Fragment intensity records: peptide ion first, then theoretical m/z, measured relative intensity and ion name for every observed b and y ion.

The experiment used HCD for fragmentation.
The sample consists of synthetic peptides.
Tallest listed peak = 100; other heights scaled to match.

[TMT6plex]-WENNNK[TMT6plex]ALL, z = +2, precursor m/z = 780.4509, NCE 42
1244.679[5] [b6]
1144.652[10] [y8]
887.421[42] [b5]
787.524[14] [y5]
773.378[37] [b4]
714.904[7] [b8^2+]
673.481[24] [y4]
659.335[45] [b3]
658.362[37] [b7^2+]
622.843[63] [b6^2+]
545.292[76] [b2]
416.250[100] [b1]
245.186[3] [y2]

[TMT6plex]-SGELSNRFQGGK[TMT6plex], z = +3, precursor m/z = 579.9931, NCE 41
817.425[18] [b6]
765.446[36] [y5]
711.389[18] [y11^2+]
703.382[27] [b5]
682.878[4] [y10^2+]
681.852[7] [b11^2+]
653.341[2] [b10^2+]
624.830[4] [b9^2+]
618.377[62] [y4]
616.350[47] [b4]
561.815[9] [y8^2+]
560.801[2] [b8^2+]
518.298[7] [y7^2+]
503.266[87] [b3]
490.319[100] [y3]
487.267[20] [b7^2+]
433.297[24] [y2]
376.276[18] [y1]
374.224[13] [b2]
317.202[18] [b1]
217.152[2] [y2^2+]

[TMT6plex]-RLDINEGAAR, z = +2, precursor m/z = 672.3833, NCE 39
1098.610[10] [b8]
1027.573[5] [b7]
970.552[18] [b6]
958.495[33] [y9]
845.411[14] [y8]
841.509[7] [b5]
730.384[82] [y7]
727.466[5] [b4]
617.300[5] [y6]
614.382[61] [b3]
585.327[32] [b9^2+]
549.809[26] [b8^2+]
514.290[41] [b7^2+]
503.257[16] [y5]
485.780[11] [b6^2+]
421.258[5] [b5^2+]
386.271[28] [b1]
374.215[63] [y4]
317.193[3] [y3]
175.119[100] [y1]

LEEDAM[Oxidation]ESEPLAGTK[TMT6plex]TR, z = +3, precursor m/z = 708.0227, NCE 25
1050.393[5] [b9]
1004.988[23] [y16^2+]
940.467[100] [y15^2+]
875.946[73] [y14^2+]
834.319[9] [b7]
818.432[45] [y13^2+]
782.914[77] [y12^2+]
705.276[9] [b6]
644.875[77] [y10^2+]
601.359[23] [y9^2+]
558.241[14] [b5]
536.837[55] [y8^2+]
487.203[14] [b4]
431.769[9] [y6^2+]
396.250[9] [y5^2+]
372.177[18] [b3]
243.134[68] [b2]
175.119[5] [y1]

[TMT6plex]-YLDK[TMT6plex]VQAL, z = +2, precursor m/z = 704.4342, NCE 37
1205.729[1] [b6]
1077.671[2] [b5]
1015.635[16] [y7]
978.602[4] [b4]
902.551[13] [y6]
787.524[36] [y5]
638.887[30] [b7^2+]
621.345[84] [b3]
603.368[100] [b6^2+]
539.339[47] [b5^2+]
506.318[19] [b2]
489.805[42] [b4^2+]
393.234[48] [b1]
331.198[3] [y3]
203.139[1] [y2]
132.102[4] [y1]

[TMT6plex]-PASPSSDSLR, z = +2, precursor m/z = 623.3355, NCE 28
1071.552[12] [b9]
958.468[9] [b8]
919.448[5] [y9]
871.436[57] [b7]
848.411[9] [y8]
761.379[16] [y7]
756.409[3] [b6]
669.377[3] [b5]
485.292[23] [b3]
398.260[15] [b2]
375.235[100] [y3]
327.223[2] [b1]
288.203[3] [y2]
175.119[31] [y1]

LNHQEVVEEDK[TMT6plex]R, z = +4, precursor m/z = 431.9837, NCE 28
721.363[8] [b6]
680.867[10] [y9^2+]
622.294[18] [b5]
616.838[6] [y8^2+]
552.317[19] [y7^2+]
537.948[35] [y11^3+]
502.782[100] [y6^2+]
499.933[11] [y10^3+]
493.252[4] [b4]
454.247[6] [y9^3+]
453.248[58] [y5^2+]
388.727[11] [y4^2+]
365.193[4] [b3]
361.185[3] [b6^2+]
335.524[3] [y6^3+]
324.206[3] [y3^2+]
311.651[7] [b5^2+]
266.692[45] [y2^2+]
175.119[2] [y1]

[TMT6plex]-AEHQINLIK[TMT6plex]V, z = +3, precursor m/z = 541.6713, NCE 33
928.639[9] [y6]
922.494[1] [b6]
815.555[31] [y5]
808.451[2] [b5]
701.512[17] [y4]
695.367[11] [b4]
588.428[36] [y3]
574.835[2] [b8^2+]
567.309[36] [b3]
518.293[23] [b7^2+]
475.344[43] [y2]
461.751[58] [b6^2+]
430.250[8] [b2]
404.729[23] [b5^2+]
348.187[100] [b4^2+]
284.158[6] [b3^2+]